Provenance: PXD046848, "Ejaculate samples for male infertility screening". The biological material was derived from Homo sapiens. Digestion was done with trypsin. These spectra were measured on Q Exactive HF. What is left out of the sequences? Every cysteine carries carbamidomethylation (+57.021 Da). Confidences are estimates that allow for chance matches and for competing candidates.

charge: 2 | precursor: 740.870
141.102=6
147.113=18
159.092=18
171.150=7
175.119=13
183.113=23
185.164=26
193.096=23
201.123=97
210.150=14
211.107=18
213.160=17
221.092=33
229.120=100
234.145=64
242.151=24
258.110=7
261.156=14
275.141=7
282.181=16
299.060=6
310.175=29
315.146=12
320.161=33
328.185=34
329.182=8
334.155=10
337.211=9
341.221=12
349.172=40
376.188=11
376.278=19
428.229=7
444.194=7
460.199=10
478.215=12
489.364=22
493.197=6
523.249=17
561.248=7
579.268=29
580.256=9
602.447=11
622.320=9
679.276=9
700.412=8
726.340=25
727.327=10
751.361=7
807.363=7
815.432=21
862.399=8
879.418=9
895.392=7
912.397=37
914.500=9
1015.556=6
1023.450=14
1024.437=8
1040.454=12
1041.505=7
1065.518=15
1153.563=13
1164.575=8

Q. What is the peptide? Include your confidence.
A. EVVLQWFTEN[+0.9840]SK
ID confidence: firm, 99%
Next best: n/a

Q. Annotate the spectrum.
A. 147.113: y1 | 159.092: immonium W | 185.164: VL-CO internal | 201.123: a2 | 211.107: b2-H2O | 213.160: VL internal | 229.120: b2 | 234.145: y2 | 242.151: LQ internal | 310.175: b3-H2O | 315.146: QW internal | 328.185: b3 | 334.155: WF internal | 341.221: VLQ internal | 349.172: y3 | 428.229: LQW internal | 460.199: y4-H2O | 478.215: y4 | 493.197: FTEN[+0.9840] internal | 561.248: y5-H2O | 579.268: y5 | 726.340: y6 | 895.392: y7-NH3 | 912.397: y7 | 1023.450: y8-NH3 | 1040.454: y8 | 1153.563: y9

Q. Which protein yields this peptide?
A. Aminopeptidase N (ANPEP, P15144), residues 956 to 967.

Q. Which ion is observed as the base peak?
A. The m/z 229.120 peak is b2, meaning the first 2 residues (EV), charge 1+.

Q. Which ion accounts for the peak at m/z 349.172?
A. The ion y3 gives the peak at m/z 349.172; it corresponds to the last 3 residues (NSK), charge 1+.